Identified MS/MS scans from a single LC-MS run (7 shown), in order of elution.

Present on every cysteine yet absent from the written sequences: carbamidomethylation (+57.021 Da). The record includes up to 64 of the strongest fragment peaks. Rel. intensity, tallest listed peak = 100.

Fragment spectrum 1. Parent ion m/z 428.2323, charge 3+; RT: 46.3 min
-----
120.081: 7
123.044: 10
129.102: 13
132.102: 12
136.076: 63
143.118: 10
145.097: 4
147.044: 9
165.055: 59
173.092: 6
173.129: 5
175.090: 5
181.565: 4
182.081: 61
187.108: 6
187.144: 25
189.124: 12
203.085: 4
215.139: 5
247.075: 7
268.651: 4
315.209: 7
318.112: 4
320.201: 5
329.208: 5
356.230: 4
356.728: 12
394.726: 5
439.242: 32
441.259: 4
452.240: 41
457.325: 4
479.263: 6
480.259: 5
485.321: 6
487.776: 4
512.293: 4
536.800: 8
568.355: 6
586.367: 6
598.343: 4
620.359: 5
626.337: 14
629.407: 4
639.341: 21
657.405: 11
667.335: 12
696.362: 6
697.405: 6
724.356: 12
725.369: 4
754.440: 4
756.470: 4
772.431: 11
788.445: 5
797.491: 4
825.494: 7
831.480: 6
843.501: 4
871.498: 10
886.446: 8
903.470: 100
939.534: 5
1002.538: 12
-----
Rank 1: RKTVTAMDVVY
How sure: secure
Mods: none
Chemical formula: C56H95N15O17S
Monoisotopic mass: 1281.6751 Da
Mass error: -0.0 ppm
Intensity explained: 48%
Protein: Histone H4 (H4C1, P62805)
Specificity: one end was not made by the enzyme
Assignments:
-----
120.081: 7 n/a
123.044: 10 n/a
129.102: 13 n/a
132.102: 12 n/a
136.076: 63 imm. Y
143.118: 10 n/a
145.097: 4 internal TA-CO
147.044: 9 n/a
165.055: 59 n/a
173.092: 6 internal TA
173.129: 5 n/a
175.090: 5 internal AM-CO
181.565: 4 n/a
182.081: 61 y1+
187.108: 6 n/a
187.144: 25 n/a
189.124: 12 n/a
203.085: 4 internal AM
215.139: 5 n/a
247.075: 7 internal MD
268.651: 4 n/a
315.209: 7 n/a
318.112: 4 internal AMD
320.201: 5 b6-H2O++
329.208: 5 b6++
356.230: 4 n/a
356.728: 12 n/a
394.726: 5 b7++
439.242: 32 n/a
441.259: 4 n/a
452.240: 41 b8++
457.325: 4 a4+
479.263: 6 n/a
480.259: 5 n/a
485.321: 6 b4+
487.776: 4 n/a
512.293: 4 n/a
536.800: 8 n/a
568.355: 6 b5-H2O+
586.367: 6 b5+
598.343: 4 n/a
620.359: 5 n/a
626.337: 14 n/a
629.407: 4 a6+
639.341: 21 n/a
657.405: 11 b6+
667.335: 12 n/a
696.362: 6 n/a
697.405: 6 n/a
724.356: 12 n/a
725.369: 4 n/a
754.440: 4 n/a
756.470: 4 n/a
772.431: 11 n/a
788.445: 5 b7+
797.491: 4 n/a
825.494: 7 n/a
831.480: 6 n/a
843.501: 4 n/a
871.498: 10 n/a
886.446: 8 b8-NH3+
903.470: 100 b8+
939.534: 5 n/a
1002.538: 12 b9+
-----

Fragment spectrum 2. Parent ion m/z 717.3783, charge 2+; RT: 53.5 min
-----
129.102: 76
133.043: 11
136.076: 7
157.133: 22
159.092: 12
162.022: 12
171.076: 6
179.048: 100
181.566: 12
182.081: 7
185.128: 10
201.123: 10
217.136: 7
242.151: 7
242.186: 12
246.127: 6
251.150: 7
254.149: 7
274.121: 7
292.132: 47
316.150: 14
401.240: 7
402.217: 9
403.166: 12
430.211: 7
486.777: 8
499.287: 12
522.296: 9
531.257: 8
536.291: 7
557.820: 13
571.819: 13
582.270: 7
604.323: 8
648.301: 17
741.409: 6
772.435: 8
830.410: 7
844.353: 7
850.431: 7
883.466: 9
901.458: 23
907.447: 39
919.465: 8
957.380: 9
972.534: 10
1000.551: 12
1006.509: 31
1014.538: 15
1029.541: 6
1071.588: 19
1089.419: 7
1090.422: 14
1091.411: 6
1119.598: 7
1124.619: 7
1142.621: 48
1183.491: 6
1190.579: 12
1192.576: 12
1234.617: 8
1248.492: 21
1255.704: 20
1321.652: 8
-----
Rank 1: IKCLEKEVAALC
How sure: secure
Mods: only the fixed ones
Chemical formula: C61H108N16O19S2
Monoisotopic mass: 1432.7418 Da
Mass error: +0.2 ppm
Intensity explained: 42%
Protein: X-ray repair cross-complementing protein 6 (XRCC6, P12956)
Specificity: one end was not made by the enzyme
Assignments:
-----
129.102: 76 n/a
133.043: 11 imm. C(cam)
136.076: 7 n/a
157.133: 22 n/a
159.092: 12 n/a
162.022: 12 n/a
171.076: 6 n/a
179.048: 100 y1+
181.566: 12 n/a
182.081: 7 n/a
185.128: 10 n/a
201.123: 10 n/a
217.136: 7 n/a
242.151: 7 internal VAA
242.186: 12 b2+
246.127: 6 n/a
251.150: 7 n/a
254.149: 7 n/a
274.121: 7 y2-H2O+
292.132: 47 y2+
316.150: 14 n/a
401.240: 7 n/a
402.217: 9 b3+
403.166: 12 internal CLE
430.211: 7 n/a
486.777: 8 n/a
499.287: 12 n/a
522.296: 9 n/a
531.257: 8 internal KCLE
536.291: 7 b9++
557.820: 13 n/a
571.819: 13 b10++
582.270: 7 n/a
604.323: 8 n/a
648.301: 17 n/a
741.409: 6 n/a
772.435: 8 b6+
830.410: 7 n/a
844.353: 7 n/a
850.431: 7 n/a
883.466: 9 b7-H2O+
901.458: 23 n/a
907.447: 39 n/a
919.465: 8 y8+
957.380: 9 n/a
972.534: 10 n/a
1000.551: 12 b8+
1006.509: 31 n/a
1014.538: 15 y9-H2O+
1029.541: 6 n/a
1071.588: 19 b9+
1089.419: 7 n/a
1090.422: 14 n/a
1091.411: 6 n/a
1119.598: 7 n/a
1124.619: 7 b10-H2O+
1142.621: 48 b10+
1183.491: 6 n/a
1190.579: 12 n/a
1192.576: 12 y10+
1234.617: 8 n/a
1248.492: 21 n/a
1255.704: 20 b11+
1321.652: 8 n/a
-----

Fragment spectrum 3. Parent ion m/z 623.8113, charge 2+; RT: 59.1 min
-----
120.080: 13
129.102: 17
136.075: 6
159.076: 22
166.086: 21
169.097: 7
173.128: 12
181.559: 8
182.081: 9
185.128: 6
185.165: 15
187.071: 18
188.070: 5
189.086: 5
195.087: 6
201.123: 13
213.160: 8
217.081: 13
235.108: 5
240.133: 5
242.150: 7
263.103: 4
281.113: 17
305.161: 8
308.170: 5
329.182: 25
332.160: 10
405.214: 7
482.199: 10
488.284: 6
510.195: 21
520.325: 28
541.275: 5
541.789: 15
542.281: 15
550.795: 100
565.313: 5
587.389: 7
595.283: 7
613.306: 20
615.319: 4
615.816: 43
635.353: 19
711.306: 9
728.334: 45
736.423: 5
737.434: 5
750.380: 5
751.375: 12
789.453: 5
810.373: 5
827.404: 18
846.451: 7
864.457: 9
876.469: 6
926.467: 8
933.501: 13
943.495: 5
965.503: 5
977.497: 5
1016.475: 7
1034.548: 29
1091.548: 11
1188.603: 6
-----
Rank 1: DAEGHIKITDF at M+1
How sure: secure
Mods: none
Chemical formula: C55H84N14O19
Monoisotopic mass: 1244.6037 Da
Intensity explained: 20%
Protein: Protein kinase C gamma type (PRKCG, P05129)
Assignments:
-----
120.080: 13 imm. F
129.102: 17 n/a
136.075: 6 n/a
159.076: 22 a2+
166.086: 21 y1+
169.097: 7 n/a
173.128: 12 n/a
181.559: 8 n/a
182.081: 9 n/a
185.128: 6 n/a
185.165: 15 n/a
187.071: 18 b2+
188.070: 5 n/a
189.086: 5 n/a
195.087: 6 n/a
201.123: 13 n/a
213.160: 8 n/a
217.081: 13 n/a
235.108: 5 n/a
240.133: 5 n/a
242.150: 7 n/a
263.103: 4 y2-H2O+
281.113: 17 y2+
305.161: 8 n/a
308.170: 5 n/a
329.182: 25 n/a
332.160: 10 n/a
405.214: 7 n/a
482.199: 10 a5+
488.284: 6 n/a
510.195: 21 b5+
520.325: 28 n/a
541.275: 5 n/a
541.789: 15 n/a
542.281: 15 n/a
550.795: 100 n/a
565.313: 5 n/a
587.389: 7 n/a
595.283: 7 n/a
613.306: 20 n/a
615.319: 4 n/a
615.816: 43 n/a
635.353: 19 n/a
711.306: 9 n/a
728.334: 45 n/a
736.423: 5 y6+
737.434: 5 n/a
750.380: 5 n/a
751.375: 12 b7+
789.453: 5 n/a
810.373: 5 n/a
827.404: 18 n/a
846.451: 7 b8-H2O+
864.457: 9 b8+
876.469: 6 n/a
926.467: 8 n/a
933.501: 13 n/a
943.495: 5 n/a
965.503: 5 b9+
977.497: 5 n/a
1016.475: 7 n/a
1034.548: 29 n/a
1091.548: 11 n/a
1188.603: 6 n/a
-----

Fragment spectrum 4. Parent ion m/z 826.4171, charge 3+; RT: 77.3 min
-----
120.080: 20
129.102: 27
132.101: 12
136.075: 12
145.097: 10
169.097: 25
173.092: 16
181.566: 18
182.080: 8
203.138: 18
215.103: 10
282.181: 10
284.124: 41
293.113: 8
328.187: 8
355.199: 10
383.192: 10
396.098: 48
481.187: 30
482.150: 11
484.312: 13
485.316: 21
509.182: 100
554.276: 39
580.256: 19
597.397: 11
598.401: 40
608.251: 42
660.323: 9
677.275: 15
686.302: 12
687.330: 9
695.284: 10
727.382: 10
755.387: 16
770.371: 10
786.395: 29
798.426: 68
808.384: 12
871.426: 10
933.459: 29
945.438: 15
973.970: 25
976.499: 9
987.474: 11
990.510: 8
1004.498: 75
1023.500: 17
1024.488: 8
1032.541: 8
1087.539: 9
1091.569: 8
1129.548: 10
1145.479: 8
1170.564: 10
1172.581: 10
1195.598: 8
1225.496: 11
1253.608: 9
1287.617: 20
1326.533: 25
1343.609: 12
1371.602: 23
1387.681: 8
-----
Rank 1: KLGNNCVFAPADVTSEKDVQTAL
How sure: secure
Mods: only the fixed ones
Chemical formula: C106H173N29O37S
Monoisotopic mass: 2476.2268 Da
Mass error: +1.1 ppm
Intensity explained: 32%
Protein: 3-hydroxyacyl-CoA dehydrogenase type-2 (HSD17B10, Q99714)
Specificity: one end was not made by the enzyme
Assignments:
-----
120.080: 20 imm. F
129.102: 27 n/a
132.101: 12 y1+
136.075: 12 n/a
145.097: 10 n/a
169.097: 25 n/a
173.092: 16 n/a
181.566: 18 n/a
182.080: 8 n/a
203.138: 18 y2+
215.103: 10 n/a
282.181: 10 b3-NH3+
284.124: 41 internal PAD
293.113: 8 n/a
328.187: 8 n/a
355.199: 10 n/a
383.192: 10 internal PADV
396.098: 48 n/a
481.187: 30 n/a
482.150: 11 n/a
484.312: 13 n/a
485.316: 21 n/a
509.182: 100 n/a
554.276: 39 n/a
580.256: 19 n/a
597.397: 11 n/a
598.401: 40 n/a
608.251: 42 n/a
660.323: 9 n/a
677.275: 15 n/a
686.302: 12 n/a
687.330: 9 b6+
695.284: 10 n/a
727.382: 10 n/a
755.387: 16 n/a
770.371: 10 n/a
786.395: 29 b7+
798.426: 68 n/a
808.384: 12 n/a
871.426: 10 n/a
933.459: 29 b8+
945.438: 15 n/a
973.970: 25 b18++
976.499: 9 a9+
987.474: 11 b9-NH3+
990.510: 8 y9+
1004.498: 75 b9+
1023.500: 17 b19++
1024.488: 8 y19-NH3++
1032.541: 8 n/a
1087.539: 9 b20++
1091.569: 8 y10+
1129.548: 10 b21-NH3++
1145.479: 8 n/a
1170.564: 10 n/a
1172.581: 10 b11+
1195.598: 8 n/a
1225.496: 11 n/a
1253.608: 9 n/a
1287.617: 20 b12+
1326.533: 25 n/a
1343.609: 12 n/a
1371.602: 23 n/a
1387.681: 8 n/a
-----

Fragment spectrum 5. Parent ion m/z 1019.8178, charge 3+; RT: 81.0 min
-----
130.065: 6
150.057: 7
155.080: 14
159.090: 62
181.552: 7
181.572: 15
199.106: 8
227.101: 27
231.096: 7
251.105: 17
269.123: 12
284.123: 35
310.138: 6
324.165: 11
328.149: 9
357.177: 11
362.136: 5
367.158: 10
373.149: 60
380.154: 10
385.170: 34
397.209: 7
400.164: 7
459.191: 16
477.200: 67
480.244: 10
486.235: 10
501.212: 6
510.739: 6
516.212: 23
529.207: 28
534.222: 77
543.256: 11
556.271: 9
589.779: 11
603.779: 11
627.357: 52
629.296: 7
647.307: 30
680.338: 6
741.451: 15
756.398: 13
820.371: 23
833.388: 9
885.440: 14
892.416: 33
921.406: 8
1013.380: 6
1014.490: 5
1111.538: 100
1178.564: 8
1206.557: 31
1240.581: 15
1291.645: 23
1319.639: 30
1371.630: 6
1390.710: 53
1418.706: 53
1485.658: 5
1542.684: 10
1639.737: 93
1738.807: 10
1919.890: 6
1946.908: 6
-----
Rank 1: VSSSRYPDQWIVPGGGMEPEEEPGGAAVR
How sure: secure
Mods: none
Chemical formula: C132H201N37O45S
Monoisotopic mass: 3056.4298 Da
Mass error: +0.6 ppm
Intensity explained: 61%
Specificity: one end was not made by the enzyme
Assignments:
-----
130.065: 6 n/a
150.057: 7 n/a
155.080: 14 internal PG
159.090: 62 imm. W
181.552: 7 n/a
181.572: 15 n/a
199.106: 8 internal EP-CO
227.101: 27 internal EP
231.096: 7 n/a
251.105: 17 n/a
269.123: 12 internal PGGG
284.123: 35 internal EPG
310.138: 6 n/a
324.165: 11 n/a
328.149: 9 n/a
357.177: 11 n/a
362.136: 5 n/a
367.158: 10 n/a
373.149: 60 n/a
380.154: 10 n/a
385.170: 34 n/a
397.209: 7 n/a
400.164: 7 internal PGGGM
459.191: 16 n/a
477.200: 67 n/a
480.244: 10 n/a
486.235: 10 n/a
501.212: 6 n/a
510.739: 6 b9++
516.212: 23 n/a
529.207: 28 internal PGGGME
534.222: 77 n/a
543.256: 11 internal DQWI
556.271: 9 y11++
589.779: 11 n/a
603.779: 11 b10++
627.357: 52 y7+
629.296: 7 n/a
647.307: 30 n/a
680.338: 6 b6+
741.451: 15 n/a
756.398: 13 y8+
820.371: 23 y17++
833.388: 9 n/a
885.440: 14 y9+
892.416: 33 b8+
921.406: 8 n/a
1013.380: 6 n/a
1014.490: 5 y10+
1111.538: 100 y11+
1178.564: 8 a10+
1206.557: 31 b10+
1240.581: 15 y12+
1291.645: 23 a11+
1319.639: 30 b11+
1371.630: 6 y13+
1390.710: 53 a12+
1418.706: 53 b12+
1485.658: 5 y15+
1542.684: 10 y16+
1639.737: 93 y17+
1738.807: 10 y18+
1919.890: 6 n/a
1946.908: 6 b18+
-----

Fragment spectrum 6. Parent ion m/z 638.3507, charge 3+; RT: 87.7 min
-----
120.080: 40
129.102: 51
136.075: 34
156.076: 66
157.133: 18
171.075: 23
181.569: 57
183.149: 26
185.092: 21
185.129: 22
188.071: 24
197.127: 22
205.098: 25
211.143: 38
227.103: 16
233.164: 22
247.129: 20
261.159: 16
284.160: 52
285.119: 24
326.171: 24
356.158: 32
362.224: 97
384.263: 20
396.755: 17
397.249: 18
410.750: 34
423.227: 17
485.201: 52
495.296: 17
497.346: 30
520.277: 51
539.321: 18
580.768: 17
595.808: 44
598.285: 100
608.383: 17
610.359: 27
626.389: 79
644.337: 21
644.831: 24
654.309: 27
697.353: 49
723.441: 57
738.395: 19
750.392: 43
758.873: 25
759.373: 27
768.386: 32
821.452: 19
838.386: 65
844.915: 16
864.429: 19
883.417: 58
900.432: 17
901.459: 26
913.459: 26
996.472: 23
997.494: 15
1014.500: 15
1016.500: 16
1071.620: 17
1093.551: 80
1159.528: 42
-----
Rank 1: LAKAIEPPPLDAVIEAEH
How sure: secure
Mods: none
Chemical formula: C87H141N21O27
Monoisotopic mass: 1912.0306 Da
Mass error: -0.2 ppm
Intensity explained: 52%
Protein: ATP-dependent RNA helicase A (DHX9, Q08211)
Specificity: one end was not made by the enzyme
Assignments:
-----
120.080: 40 n/a
129.102: 51 n/a
136.075: 34 n/a
156.076: 66 y1+
157.133: 18 a2+
171.075: 23 n/a
181.569: 57 n/a
183.149: 26 internal PL-CO
185.092: 21 n/a
185.129: 22 b2+
188.071: 24 n/a
197.127: 22 n/a
205.098: 25 n/a
211.143: 38 internal PL
227.103: 16 internal EP
233.164: 22 n/a
247.129: 20 n/a
261.159: 16 n/a
284.160: 52 n/a
285.119: 24 y2+
326.171: 24 internal PLD
356.158: 32 y3+
362.224: 97 b7++
384.263: 20 b4+
396.755: 17 n/a
397.249: 18 n/a
410.750: 34 b8++
423.227: 17 internal PPLD
485.201: 52 y4+
495.296: 17 n/a
497.346: 30 b5+
520.277: 51 internal PPPLD
539.321: 18 n/a
580.768: 17 n/a
595.808: 44 y11++
598.285: 100 y5+
608.383: 17 b6-H2O+
610.359: 27 n/a
626.389: 79 b6+
644.337: 21 y12++
644.831: 24 n/a
654.309: 27 n/a
697.353: 49 y6+
723.441: 57 b7+
738.395: 19 n/a
750.392: 43 n/a
758.873: 25 n/a
759.373: 27 n/a
768.386: 32 y7+
821.452: 19 n/a
838.386: 65 n/a
844.915: 16 n/a
864.429: 19 n/a
883.417: 58 y8+
900.432: 17 n/a
901.459: 26 n/a
913.459: 26 n/a
996.472: 23 n/a
997.494: 15 n/a
1014.500: 15 n/a
1016.500: 16 n/a
1071.620: 17 n/a
1093.551: 80 y10+
1159.528: 42 n/a
-----

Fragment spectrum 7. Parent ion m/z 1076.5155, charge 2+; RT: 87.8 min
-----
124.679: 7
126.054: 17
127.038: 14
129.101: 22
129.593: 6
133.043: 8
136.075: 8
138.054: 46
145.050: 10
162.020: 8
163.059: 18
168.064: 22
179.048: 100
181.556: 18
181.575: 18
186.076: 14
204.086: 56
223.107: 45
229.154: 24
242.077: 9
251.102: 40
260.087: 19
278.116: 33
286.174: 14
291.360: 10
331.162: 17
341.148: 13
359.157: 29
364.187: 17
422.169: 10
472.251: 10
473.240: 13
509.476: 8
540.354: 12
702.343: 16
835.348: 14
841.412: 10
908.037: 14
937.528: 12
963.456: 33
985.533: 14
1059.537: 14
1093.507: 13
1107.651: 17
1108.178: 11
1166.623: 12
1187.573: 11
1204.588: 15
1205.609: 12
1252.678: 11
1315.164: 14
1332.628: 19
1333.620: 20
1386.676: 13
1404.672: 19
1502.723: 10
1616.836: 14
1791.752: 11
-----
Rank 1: SYLSDGPNEKIQAVIDSGVC
How sure: probable
Mods: only the fixed ones
Chemical formula: C91H146N24O34S
Monoisotopic mass: 2151.0154 Da
Mass error: +0.5 ppm
Intensity explained: 38%
Protein: Importin subunit alpha-7 (KPNA6, O60684)
Specificity: one end was not made by the enzyme
Assignments:
-----
124.679: 7 n/a
126.054: 17 n/a
127.038: 14 n/a
129.101: 22 n/a
129.593: 6 n/a
133.043: 8 imm. C(cam)
136.075: 8 imm. Y
138.054: 46 n/a
145.050: 10 n/a
162.020: 8 n/a
163.059: 18 n/a
168.064: 22 n/a
179.048: 100 y1+
181.556: 18 n/a
181.575: 18 n/a
186.076: 14 n/a
204.086: 56 n/a
223.107: 45 a2+
229.154: 24 n/a
242.077: 9 internal SDG-H2O
251.102: 40 b2+
260.087: 19 internal SDG
278.116: 33 y2+
286.174: 14 n/a
291.360: 10 n/a
331.162: 17 n/a
341.148: 13 internal PNE
359.157: 29 internal DSGV
364.187: 17 b3+
422.169: 10 y4+
472.251: 10 n/a
473.240: 13 n/a
509.476: 8 n/a
540.354: 12 n/a
702.343: 16 b13++
835.348: 14 n/a
841.412: 10 n/a
908.037: 14 n/a
937.528: 12 n/a
963.456: 33 n/a
985.533: 14 n/a
1059.537: 14 n/a
1093.507: 13 n/a
1107.651: 17 n/a
1108.178: 11 n/a
1166.623: 12 n/a
1187.573: 11 n/a
1204.588: 15 b11+
1205.609: 12 n/a
1252.678: 11 n/a
1315.164: 14 n/a
1332.628: 19 b12+
1333.620: 20 b12+ M+1
1386.676: 13 n/a
1404.672: 19 n/a
1502.723: 10 n/a
1616.836: 14 n/a
1791.752: 11 n/a
-----

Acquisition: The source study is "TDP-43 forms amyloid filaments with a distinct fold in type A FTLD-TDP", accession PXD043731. Species: Homo sapiens. Enzyme used for proteolysis: chymotrypsin. Spectra were acquired by HCD fragmentation; the instrument was Orbitrap Eclipse.